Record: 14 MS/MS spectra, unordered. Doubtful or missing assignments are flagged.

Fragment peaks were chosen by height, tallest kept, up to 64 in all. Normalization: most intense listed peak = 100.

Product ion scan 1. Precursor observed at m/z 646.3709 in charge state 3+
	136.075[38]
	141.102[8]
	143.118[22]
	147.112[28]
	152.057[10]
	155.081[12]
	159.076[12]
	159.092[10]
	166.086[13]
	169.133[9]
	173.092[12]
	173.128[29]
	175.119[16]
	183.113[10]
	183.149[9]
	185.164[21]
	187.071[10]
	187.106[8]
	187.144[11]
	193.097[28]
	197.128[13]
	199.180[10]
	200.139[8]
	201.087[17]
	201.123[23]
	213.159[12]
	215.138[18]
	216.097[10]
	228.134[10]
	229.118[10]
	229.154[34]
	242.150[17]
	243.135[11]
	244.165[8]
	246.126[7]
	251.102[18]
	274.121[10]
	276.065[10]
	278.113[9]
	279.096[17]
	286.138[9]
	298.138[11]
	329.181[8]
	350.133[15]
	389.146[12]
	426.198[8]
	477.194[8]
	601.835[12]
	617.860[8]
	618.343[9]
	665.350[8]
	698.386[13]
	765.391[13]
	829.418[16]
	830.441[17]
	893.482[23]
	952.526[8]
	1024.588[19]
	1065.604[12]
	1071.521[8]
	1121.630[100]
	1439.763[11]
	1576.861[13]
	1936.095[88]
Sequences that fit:
* LTLRPDQQLHIFNTLK (confidence 65%)
Fragment matches:
y1 +K 147.112
b2 +LT 215.138
b8 952.526
b9 +L 1065.604
b10(2+) +H 601.835
b13 +IFN 1576.861
b2-18 197.128
a2 187.144

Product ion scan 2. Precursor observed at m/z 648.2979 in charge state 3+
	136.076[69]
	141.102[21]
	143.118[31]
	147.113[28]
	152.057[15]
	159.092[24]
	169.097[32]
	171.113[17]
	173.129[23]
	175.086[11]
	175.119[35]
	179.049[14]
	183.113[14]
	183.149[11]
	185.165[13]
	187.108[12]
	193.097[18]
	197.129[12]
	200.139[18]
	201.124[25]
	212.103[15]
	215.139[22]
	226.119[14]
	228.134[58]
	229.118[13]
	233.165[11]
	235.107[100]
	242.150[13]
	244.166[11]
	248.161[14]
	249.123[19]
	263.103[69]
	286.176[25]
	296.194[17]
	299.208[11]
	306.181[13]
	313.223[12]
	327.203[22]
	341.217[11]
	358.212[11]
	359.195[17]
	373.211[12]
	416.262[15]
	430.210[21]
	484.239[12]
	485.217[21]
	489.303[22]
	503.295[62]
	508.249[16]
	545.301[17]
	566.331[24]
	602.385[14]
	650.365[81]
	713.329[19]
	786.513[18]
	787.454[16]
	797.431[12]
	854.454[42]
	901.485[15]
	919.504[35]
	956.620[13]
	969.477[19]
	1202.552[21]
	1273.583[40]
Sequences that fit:
* (+57.02)-GPLC(+57.02)IDC(+57.02)TDGFFSLQR (confidence 70%)
Fragment matches:
y1 +R 175.119
y3 +LQ 416.262
y4 +S 503.295
y5 +F 650.365
y6 +F 797.431
y7 +G 854.454
y8 +D 969.477
b2 +(+57.02)-GP 212.103
b4 +LC(+57.02) 485.217
b6 +ID 713.329

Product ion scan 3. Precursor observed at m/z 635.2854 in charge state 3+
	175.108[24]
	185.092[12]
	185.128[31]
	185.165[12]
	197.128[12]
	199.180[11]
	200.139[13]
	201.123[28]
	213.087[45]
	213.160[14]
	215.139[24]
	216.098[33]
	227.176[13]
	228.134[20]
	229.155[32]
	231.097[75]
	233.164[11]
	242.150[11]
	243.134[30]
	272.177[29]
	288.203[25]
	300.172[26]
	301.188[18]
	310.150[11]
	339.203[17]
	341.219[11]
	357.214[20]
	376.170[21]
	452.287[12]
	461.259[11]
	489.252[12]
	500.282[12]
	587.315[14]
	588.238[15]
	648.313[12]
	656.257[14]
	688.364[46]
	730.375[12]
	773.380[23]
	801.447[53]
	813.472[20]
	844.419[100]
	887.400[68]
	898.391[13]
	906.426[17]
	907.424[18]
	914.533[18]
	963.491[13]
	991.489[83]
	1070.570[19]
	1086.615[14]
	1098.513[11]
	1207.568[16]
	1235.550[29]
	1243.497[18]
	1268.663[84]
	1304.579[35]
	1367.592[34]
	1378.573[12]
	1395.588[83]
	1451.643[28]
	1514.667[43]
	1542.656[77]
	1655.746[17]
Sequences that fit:
* IWTAHYDPNHC(+57.02)FIET (confidence 95%)
Mods: carbamidomethylation on C11
Share of listed intensity explained: 31%
Backbone bonds with an ion: 7 of 14
Fragment matches:
b2 +IW 300.172
b7 887.400
b9 +PN 1098.513
b10 +H 1235.550
b11 +C(+57.02) 1395.588
b12 +F 1542.656
b13 +I 1655.746
y2-18 231.097
b11-17 1378.573
a2 272.177
a10 1207.568
a11 1367.592
a12 1514.667
TAH internal 310.150
PNHC(+57.02)F internal 656.257

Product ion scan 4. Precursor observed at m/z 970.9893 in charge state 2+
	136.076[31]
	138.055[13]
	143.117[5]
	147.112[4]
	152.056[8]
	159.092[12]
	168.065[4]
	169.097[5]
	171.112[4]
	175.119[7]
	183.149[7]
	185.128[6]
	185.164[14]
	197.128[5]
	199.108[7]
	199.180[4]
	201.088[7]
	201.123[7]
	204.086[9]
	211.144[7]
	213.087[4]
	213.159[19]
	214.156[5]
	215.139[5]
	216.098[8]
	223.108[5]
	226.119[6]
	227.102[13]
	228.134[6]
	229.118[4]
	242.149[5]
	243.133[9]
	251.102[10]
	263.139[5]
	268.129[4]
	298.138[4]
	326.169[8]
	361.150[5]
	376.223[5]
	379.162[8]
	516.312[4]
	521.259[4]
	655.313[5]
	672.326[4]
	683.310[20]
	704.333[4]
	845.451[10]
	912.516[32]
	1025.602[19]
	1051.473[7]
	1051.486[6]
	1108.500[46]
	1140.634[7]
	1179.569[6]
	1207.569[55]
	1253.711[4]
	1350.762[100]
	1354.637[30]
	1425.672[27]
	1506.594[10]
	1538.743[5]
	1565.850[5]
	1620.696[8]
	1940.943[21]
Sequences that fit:
* HSGTSAAAPEAAGVFALALEA (confidence 90%)
Mods: none
Share of listed intensity explained: 29%
Backbone bonds with an ion: 6 of 20
Fragment matches:
b8 683.310
b12 1051.486
b13 +G 1108.500
b14 +V 1207.569
b15 +F 1354.637
b16 +A 1425.672
y2-18 201.088
b16-18(2+) 704.333
a8 655.313
a14 1179.569
AGV internal 228.134
APE internal 298.138

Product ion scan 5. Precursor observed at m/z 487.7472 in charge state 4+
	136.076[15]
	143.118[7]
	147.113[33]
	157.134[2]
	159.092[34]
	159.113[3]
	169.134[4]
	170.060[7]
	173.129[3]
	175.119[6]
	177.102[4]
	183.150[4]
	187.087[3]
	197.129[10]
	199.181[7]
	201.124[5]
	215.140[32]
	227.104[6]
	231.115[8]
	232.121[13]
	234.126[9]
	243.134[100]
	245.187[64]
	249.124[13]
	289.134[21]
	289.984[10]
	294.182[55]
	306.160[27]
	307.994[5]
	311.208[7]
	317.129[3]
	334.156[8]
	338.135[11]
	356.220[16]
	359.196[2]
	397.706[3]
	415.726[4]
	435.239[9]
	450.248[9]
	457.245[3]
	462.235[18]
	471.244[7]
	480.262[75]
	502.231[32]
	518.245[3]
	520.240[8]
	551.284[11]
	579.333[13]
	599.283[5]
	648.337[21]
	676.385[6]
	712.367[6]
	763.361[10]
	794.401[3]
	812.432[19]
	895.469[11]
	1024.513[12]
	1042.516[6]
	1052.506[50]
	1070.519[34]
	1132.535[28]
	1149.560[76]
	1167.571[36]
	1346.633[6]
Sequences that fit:
* EFKDPLMQE(+57.02)PPVWFK (confidence 20%)
* EFKDPLM(+57.02)QEPPVWFK (confidence 15%)
The site of the modification is ambiguous.
Fragment matches for the first candidate:
y1 +K 147.113
y2 +F 294.182
y3 +W 480.262
y4 +V 579.333
y5 +P 676.385
b4 520.240
y3-17(2+) 232.121
y7-18(2+) 471.244
b4-18 502.231
b5-18 599.283
b6-18 712.367
a2 249.124
imm. W 159.092

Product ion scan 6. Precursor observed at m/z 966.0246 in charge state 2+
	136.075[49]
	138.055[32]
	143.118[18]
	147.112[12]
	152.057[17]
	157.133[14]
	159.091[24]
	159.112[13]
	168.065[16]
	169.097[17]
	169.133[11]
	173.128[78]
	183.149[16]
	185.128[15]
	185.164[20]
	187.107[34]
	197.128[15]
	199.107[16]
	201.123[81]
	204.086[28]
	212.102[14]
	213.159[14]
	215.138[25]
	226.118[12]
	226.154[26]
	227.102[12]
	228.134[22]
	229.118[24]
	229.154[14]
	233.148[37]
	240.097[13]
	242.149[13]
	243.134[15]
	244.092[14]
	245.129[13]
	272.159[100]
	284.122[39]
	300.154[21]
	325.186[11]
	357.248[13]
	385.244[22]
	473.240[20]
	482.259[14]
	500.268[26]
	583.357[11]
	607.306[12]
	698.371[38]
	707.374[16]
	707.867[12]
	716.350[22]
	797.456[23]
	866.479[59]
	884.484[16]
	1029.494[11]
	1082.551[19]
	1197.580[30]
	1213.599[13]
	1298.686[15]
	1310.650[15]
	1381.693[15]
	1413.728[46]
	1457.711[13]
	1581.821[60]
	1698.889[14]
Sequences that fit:
* SIALDSEPKPFIDVSVIT (confidence 90%)
Mods: none
Share of listed intensity explained: 44%
Backbone bonds with an ion: 8 of 17
Fragment matches:
y2 +IT 233.148
b2 +SI 201.123
b3 +A 272.159
b4 +L 385.244
b5 +D 500.268
b7 +SE 716.350
b12 1298.686
b13 +D 1413.728
b13(2+) 707.374
b16 +VSV 1698.889
y2-18 215.138
y13-17(2+) 707.867
b5-18 482.259
b13-18(2+) 698.371
b15-18 1581.821
a2 173.128
a4 357.248
ALD internal 300.154
PFID internal 473.240
PKPFI internal 583.357

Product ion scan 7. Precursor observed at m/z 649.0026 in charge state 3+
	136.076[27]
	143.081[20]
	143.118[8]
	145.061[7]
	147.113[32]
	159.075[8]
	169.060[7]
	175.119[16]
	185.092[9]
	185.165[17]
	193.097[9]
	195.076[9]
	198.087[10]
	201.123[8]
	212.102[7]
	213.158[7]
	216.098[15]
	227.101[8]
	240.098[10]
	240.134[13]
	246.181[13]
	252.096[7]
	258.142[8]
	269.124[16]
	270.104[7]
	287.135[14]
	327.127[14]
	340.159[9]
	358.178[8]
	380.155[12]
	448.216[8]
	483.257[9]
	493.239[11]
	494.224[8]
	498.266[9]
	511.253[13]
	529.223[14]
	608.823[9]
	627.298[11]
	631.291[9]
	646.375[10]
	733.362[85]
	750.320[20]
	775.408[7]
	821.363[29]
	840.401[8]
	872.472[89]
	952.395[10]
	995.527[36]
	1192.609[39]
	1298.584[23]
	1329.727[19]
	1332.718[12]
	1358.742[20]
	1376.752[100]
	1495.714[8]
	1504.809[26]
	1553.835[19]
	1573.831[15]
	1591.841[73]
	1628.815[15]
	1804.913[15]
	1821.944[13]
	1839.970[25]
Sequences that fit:
* (+57.02)-EGMQLISEKPETEAVVK (confidence 30%)
* EGM(+57.02)QLISEKPETEAVVK (confidence 5%)
The site of the modification is ambiguous.
Fragment matches for the first candidate:
y1 +K 147.113
y2 +V 246.181
y6 646.375
y8 +PE 872.472
y11(2+) +SEK 608.823
y12 +I 1329.727
y14-17 1553.835
a1 159.075
a2 216.098

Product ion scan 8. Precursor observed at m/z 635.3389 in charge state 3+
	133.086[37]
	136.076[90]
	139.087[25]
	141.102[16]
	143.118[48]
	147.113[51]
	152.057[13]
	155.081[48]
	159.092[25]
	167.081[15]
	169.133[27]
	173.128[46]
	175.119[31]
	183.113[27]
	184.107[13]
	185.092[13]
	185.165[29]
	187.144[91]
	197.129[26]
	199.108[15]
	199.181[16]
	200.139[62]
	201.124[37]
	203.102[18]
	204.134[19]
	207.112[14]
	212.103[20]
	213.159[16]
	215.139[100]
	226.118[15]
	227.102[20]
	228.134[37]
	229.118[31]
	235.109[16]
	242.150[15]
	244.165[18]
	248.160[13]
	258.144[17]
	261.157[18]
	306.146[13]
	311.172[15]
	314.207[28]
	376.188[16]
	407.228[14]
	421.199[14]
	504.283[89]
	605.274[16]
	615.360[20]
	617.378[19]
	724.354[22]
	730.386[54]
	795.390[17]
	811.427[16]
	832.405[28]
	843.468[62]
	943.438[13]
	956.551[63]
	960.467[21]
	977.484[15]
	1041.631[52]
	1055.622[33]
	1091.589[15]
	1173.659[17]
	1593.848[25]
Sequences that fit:
* (+57.02)-GPVPWHTINLDLPPYK (confidence 70%)
Fragment matches:
y1 +K 147.113
y3 +PY 407.228
y4 +P 504.283
y5 +L 617.378
y10 1173.659
y13 +PWH 1593.848
b2 +(+57.02)-GP 212.103
b3 +V 311.172
b7 832.405
a2 184.107
PWH internal 421.199
imm. Y 136.076
imm. W 159.092

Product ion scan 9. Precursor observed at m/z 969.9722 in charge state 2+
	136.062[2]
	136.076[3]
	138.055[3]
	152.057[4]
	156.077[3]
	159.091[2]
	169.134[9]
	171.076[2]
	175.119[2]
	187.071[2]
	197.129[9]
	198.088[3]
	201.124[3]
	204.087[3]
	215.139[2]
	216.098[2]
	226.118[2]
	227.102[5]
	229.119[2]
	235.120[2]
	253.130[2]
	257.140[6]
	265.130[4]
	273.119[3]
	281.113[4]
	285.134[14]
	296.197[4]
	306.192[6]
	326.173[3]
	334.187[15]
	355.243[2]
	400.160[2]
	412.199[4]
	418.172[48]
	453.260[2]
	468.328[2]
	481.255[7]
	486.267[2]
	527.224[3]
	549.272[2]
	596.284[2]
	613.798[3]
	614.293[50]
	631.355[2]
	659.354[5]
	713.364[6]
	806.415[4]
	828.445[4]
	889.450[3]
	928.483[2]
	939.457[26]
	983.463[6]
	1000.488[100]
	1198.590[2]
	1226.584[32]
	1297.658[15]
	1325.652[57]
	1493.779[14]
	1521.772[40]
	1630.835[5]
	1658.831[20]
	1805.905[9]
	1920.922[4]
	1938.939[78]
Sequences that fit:
* RVVIAC(+57.02)EGDPEVPVHFD (confidence 99%)
Mods: carbamidomethylation on C6
Share of listed intensity explained: 89%
Backbone bonds with an ion: 10 of 16
Fragment matches:
y2 +FD 281.113
y3 +H 418.172
y5 +PV 614.293
y6 +V 713.364
y8 +PE 939.457
b3 +RVV 355.243
b4 +I 468.328
b7 +AC(+57.02)E 828.445
b9 +GD 1000.488
b10(2+) +P 549.272
b11 +E 1226.584
b11(2+) 613.798
b12 +V 1325.652
b14 +PV 1521.772
b15 +H 1658.831
b16 +F 1805.905
y3-18 400.160
y5-18 596.284
b9-17 983.463
a11 1198.590
a12 1297.658
a14 1493.779
a15 1630.835
prec 1938.939
VP-28 internal 169.134
EG internal 187.071
VP internal 197.129
EV-28 internal 201.124
PE internal 227.102
EV internal 229.119
HF-28 internal 257.140
HF internal 285.134
VPV internal 296.197
PEV internal 326.173
PVH internal 334.187
PVHF internal 481.255
PEVPVH internal 659.354

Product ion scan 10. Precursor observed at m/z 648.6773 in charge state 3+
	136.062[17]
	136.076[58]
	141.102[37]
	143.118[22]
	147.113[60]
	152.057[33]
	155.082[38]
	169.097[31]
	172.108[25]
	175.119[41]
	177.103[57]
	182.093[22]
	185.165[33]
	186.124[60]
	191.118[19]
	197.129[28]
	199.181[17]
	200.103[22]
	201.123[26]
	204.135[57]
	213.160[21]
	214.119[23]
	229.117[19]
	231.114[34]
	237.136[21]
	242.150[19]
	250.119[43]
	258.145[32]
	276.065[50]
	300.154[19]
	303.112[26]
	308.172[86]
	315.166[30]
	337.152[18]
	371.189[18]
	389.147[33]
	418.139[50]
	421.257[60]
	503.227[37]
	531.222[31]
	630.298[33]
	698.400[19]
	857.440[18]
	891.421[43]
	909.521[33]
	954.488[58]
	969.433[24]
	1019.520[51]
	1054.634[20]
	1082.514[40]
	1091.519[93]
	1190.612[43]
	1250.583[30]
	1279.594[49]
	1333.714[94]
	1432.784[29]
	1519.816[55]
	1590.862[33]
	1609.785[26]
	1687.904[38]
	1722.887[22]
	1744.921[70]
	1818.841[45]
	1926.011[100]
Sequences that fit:
* QAGPASVPLRTEEEFKK(+57.02) (confidence 30%)
Fragment matches:
y1 +K(+57.02) 204.135
y10 1333.714
y11 +V 1432.784
y12 +S 1519.816
y13 +A 1590.862
y14 +P 1687.904
y15 +G 1744.921
b2 +QA 200.103
y1-18 186.124
b2-18 182.093
b4-17 337.152
b12-17 1190.612
b16-18 1722.887
a2 172.108
ASV internal 258.145

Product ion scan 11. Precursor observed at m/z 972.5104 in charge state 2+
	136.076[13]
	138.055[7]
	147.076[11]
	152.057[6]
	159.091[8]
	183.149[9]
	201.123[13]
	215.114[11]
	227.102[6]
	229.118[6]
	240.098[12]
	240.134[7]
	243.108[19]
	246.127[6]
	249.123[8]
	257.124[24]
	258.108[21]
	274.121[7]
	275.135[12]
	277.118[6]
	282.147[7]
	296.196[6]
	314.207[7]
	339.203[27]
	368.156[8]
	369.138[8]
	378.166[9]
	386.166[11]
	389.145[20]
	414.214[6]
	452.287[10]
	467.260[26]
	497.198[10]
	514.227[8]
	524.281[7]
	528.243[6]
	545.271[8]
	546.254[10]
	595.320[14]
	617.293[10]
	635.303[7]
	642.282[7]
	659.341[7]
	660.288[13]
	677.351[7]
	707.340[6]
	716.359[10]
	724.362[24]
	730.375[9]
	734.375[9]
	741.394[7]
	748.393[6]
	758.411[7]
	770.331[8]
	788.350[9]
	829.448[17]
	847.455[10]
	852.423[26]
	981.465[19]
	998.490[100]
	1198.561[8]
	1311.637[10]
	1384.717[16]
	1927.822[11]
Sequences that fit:
* LVTFESVAVPLQQGAEQQ (confidence 90%)
Mods: none
Share of listed intensity explained: 48%
Backbone bonds with an ion: 8 of 17
Fragment matches:
y1 +Q 147.076
y2 +Q 275.135
y6 660.288
y7 +Q 788.350
y9 +PL 998.490
b3 +LVT 314.207
b6 +FES 677.351
b8 +VA 847.455
y2-18 257.124
y2-17 258.108
y3-18 386.166
y5-18 514.227
y6-18 642.282
y9-17 981.465
b3-18 296.196
b6-18 659.341
b7-18 758.411
b8-18 829.448
PLQ internal 339.203
TFE internal 378.166
PLQQ internal 467.260
PLQQG internal 524.281
PLQQGA internal 595.320

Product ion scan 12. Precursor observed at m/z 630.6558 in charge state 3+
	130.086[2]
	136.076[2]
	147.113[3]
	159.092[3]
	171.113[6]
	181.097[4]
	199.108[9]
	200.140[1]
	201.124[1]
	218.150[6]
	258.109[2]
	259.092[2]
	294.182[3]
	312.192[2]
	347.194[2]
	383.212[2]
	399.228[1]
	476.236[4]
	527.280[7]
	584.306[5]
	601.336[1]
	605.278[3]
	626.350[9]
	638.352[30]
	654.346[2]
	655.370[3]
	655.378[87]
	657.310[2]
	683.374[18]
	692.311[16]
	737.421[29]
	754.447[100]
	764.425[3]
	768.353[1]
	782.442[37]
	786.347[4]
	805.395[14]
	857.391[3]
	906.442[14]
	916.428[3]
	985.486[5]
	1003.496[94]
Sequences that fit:
* (+57.02)-KGESVMVVPTLSEEEAK (confidence 70%)
Fragment matches:
y1 +K 147.113
y2 +A 218.150
y3 +E 347.194
y4 +E 476.236
y5 +E 605.278
y6 +S 692.311
y7 +L 805.395
y8 +T 906.442
y9 +P 1003.496
y1-17 130.086
y2-18 200.140
y2-17 201.124
y9-18 985.486
PTL-18 internal 294.182
PTL internal 312.192
PTLSEE internal 657.310

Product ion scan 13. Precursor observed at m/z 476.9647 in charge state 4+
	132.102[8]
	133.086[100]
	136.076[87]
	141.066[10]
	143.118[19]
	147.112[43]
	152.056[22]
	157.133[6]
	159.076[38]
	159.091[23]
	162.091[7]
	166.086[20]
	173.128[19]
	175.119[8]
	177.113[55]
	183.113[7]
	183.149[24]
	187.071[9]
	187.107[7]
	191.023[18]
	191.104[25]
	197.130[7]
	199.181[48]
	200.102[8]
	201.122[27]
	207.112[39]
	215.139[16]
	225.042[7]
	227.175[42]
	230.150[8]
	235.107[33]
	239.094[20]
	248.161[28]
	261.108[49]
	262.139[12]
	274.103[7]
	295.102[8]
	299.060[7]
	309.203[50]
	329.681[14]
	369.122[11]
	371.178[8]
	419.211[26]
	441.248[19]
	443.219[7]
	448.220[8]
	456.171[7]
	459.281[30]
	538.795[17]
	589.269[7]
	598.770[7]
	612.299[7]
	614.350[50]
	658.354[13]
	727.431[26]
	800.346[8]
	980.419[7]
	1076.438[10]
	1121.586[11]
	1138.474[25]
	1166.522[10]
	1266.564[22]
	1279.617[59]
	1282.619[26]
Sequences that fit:
* FSADAFADQLYQYVTK and a calcium ion in place of two protons (+37.947 Da), position not fixed by the fragments (confidence 30%)
Fragment matches:
y1 +K 147.112
y2 +T 248.161
y10 1266.564
y13(2+) +DAF 800.346
b2 +FS 235.107
y2-18 230.150
a2 207.112
imm. Y 136.076

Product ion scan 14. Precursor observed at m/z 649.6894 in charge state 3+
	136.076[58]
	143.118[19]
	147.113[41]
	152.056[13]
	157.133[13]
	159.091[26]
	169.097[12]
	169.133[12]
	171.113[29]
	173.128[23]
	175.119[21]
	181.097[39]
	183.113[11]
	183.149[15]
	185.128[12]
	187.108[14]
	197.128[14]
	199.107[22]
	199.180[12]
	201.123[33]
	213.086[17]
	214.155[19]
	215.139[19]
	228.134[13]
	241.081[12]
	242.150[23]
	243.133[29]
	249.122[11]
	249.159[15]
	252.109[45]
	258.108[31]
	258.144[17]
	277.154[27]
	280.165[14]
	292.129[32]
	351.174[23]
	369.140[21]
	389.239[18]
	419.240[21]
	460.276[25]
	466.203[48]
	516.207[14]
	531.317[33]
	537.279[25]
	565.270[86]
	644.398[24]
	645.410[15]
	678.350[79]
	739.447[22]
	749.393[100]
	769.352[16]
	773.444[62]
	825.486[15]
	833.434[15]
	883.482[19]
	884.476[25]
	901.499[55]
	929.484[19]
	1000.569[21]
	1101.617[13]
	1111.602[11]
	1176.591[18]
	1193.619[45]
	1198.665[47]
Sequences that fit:
* (+57.02)-GHVDVLAPTVQELAALEK (confidence 65%)
* GH(+57.02)VDVLAPTVQELAALEK (confidence 5%)
The site of the modification is ambiguous.
Fragment matches for the first candidate:
y1 +K 147.113
y3 +LE 389.239
y4 +A 460.276
y5 +A 531.317
y6 +L 644.398
y7 +E 773.444
y8 +Q 901.499
y9 +V 1000.569
y10 +T 1101.617
y11 +P 1198.665
b2 +(+57.02)-GH 252.109
b3 +V 351.174
b4 +D 466.203
b5 +V 565.270
b6 +L 678.350
b7 +A 749.393
y2-18 258.144
y8-18 883.482
y8-17 884.476
b9-18 929.484
a5 537.279
LA-28 internal 157.133
AP internal 169.097
PT-28 internal 171.113
TV-28 internal 173.128
PT-18 internal 181.097
TV-18 internal 183.113
LA internal 185.128
PT internal 199.107
TV internal 201.123
EL-28 internal 215.139
VQ internal 228.134
EL internal 243.133
QE internal 258.108

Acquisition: The sample analysed here came from Mus musculus. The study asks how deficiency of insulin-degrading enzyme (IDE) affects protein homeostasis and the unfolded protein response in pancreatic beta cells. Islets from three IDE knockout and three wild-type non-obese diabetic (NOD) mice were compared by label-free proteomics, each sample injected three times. Digestion enzyme: trypsin. Instrument used: timsTOF. Note that fragments of known charge are reported as if singly charged.